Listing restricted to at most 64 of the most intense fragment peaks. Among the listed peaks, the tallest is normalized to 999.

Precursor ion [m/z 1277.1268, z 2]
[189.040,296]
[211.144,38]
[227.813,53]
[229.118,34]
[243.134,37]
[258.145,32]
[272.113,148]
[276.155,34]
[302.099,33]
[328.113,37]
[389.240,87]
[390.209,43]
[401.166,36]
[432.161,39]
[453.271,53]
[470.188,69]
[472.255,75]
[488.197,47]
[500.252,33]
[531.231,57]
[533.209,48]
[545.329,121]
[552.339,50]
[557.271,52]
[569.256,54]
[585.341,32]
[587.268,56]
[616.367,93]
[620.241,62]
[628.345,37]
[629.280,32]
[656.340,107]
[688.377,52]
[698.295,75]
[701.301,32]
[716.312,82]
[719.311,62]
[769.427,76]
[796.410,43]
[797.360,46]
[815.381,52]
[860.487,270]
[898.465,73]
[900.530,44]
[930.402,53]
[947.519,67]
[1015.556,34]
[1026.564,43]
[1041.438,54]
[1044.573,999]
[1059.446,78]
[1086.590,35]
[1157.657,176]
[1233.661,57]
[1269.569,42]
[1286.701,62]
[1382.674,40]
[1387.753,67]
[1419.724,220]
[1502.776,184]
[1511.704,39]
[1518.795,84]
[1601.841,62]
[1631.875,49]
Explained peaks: 390.209 = y4; 688.377 = y8; 900.530 = y10; 1015.556 = y11; 1086.590 = y12; 1233.661 = y13; 1419.724 = y15; 1518.795 = y16; 1631.875 = y17; 472.255 = y5-NH3
Assignment: GVGSEESFELVGEFADVLGAAVGASR, probability 0.90
Modified residues: none
Molecular formula: C111H173N29O40
Calculated mass: 2552.2395 Da
Precursor mass error: -0.2 ppm
Matched intensity: 13%
Backbone bonds with an ion: 9 of 25
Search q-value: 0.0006

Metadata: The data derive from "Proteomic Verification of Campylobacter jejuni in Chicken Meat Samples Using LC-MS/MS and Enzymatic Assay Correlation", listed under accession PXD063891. The sample: material: bacterial colonies isolated from retail chicken meat; medium: selective agar, microaerobic, 37 °C; extract: whole-cell lysate, in-gel trypsin digest. Protease: trypsin. Instrument | Orbitrap Exploris 240.